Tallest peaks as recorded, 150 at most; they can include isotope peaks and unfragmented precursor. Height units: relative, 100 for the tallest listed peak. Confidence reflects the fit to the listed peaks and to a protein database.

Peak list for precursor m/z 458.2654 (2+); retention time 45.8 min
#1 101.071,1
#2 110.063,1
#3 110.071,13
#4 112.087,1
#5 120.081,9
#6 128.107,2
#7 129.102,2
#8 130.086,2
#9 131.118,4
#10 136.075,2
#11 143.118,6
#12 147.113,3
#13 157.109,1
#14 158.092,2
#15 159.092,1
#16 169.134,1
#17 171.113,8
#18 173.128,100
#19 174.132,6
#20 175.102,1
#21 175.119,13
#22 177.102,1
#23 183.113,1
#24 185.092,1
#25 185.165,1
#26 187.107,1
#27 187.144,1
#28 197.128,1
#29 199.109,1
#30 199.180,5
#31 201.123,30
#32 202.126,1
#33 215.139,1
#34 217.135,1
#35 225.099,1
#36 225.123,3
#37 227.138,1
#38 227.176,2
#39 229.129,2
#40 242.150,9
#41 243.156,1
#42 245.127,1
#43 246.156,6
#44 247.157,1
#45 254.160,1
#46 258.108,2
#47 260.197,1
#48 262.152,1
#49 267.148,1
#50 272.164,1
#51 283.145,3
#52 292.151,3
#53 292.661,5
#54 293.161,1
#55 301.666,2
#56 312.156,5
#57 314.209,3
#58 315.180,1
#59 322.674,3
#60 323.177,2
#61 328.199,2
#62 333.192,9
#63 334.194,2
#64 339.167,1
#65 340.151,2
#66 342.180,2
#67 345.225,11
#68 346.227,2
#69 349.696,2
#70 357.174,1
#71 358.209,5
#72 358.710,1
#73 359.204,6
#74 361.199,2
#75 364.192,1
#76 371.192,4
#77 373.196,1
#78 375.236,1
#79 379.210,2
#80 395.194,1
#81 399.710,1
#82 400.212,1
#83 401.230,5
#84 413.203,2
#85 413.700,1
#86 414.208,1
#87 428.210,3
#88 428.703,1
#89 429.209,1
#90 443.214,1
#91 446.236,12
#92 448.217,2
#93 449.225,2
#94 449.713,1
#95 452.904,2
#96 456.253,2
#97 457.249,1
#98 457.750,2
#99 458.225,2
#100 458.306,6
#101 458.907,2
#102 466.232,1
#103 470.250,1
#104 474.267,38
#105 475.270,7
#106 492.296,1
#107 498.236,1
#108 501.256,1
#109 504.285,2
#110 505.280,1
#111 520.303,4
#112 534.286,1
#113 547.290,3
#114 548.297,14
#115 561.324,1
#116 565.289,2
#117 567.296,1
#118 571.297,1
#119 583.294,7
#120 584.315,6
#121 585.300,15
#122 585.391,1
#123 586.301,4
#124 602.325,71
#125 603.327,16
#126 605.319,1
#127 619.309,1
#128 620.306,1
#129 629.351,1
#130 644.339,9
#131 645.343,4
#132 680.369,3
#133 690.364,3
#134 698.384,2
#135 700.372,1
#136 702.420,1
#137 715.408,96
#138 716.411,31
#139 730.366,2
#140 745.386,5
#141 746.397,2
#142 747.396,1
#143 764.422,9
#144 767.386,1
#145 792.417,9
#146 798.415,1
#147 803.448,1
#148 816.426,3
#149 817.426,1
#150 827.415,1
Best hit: SIIQEVAR
Confidence: 0.99
PTMs: none; Chemical formula: C39H70N12O13; Theoretical neutral mass: 914.5185 Da; Error: -2.5 ppm; Protein's organism: Homo sapiens; Neutral mass: 914.516 Da; Order not fixed by the main ion series: S1-I2
Peaks accounted for: imm. Q (101.071), imm. R-NH3 (112.087), internal VA-CO (143.118), y1-H2O+ (157.109), y1-NH3+ (158.092), internal VA (171.113), a2+ (173.128), a2+ iso1 (174.132), y1+ (175.119), b2-H2O+ (183.113), internal II-CO (199.180), b2+ (201.123), b2+ iso1 (202.126), internal II (227.176), y2-NH3+ (229.129), internal IQ (242.150), y2+ (246.156), y2+ iso1 (247.157), internal QE (258.108), y5-H2O++ (292.661), y5-H2O++ iso1 (293.161), y5++ (301.666), b3+ (314.209), y3-NH3+ (328.199), internal QEV-H2O (339.167), y3+ (345.225), y3+ iso1 (346.227), y6-NH3++ (349.696), internal QEV (357.174), y6++ (358.209), y6++ iso1 (358.710), internal IQE (371.192), internal QEVA (428.210), y4-H2O+ (456.253), y4+ (474.267), y4+ iso1 (475.270), y5-H2O+ (584.315), y5-NH3+ (585.300), y5-NH3+ iso1 (586.301), y5+ (602.325), y5+ iso1 (603.327), y6-NH3+ (698.384), y6+ (715.408), y6+ iso1 (716.411)

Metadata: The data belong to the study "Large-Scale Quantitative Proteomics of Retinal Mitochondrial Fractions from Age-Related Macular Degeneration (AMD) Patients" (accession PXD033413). Taxonomy: Homo sapiens. Sample conditions: material: retinal pigment epithelium, organelle-enriched fraction; clinical group: no AMD (Minnesota Grading System stage 1). Cleavage enzyme: trypsin. MS used: Orbitrap Fusion Lumos.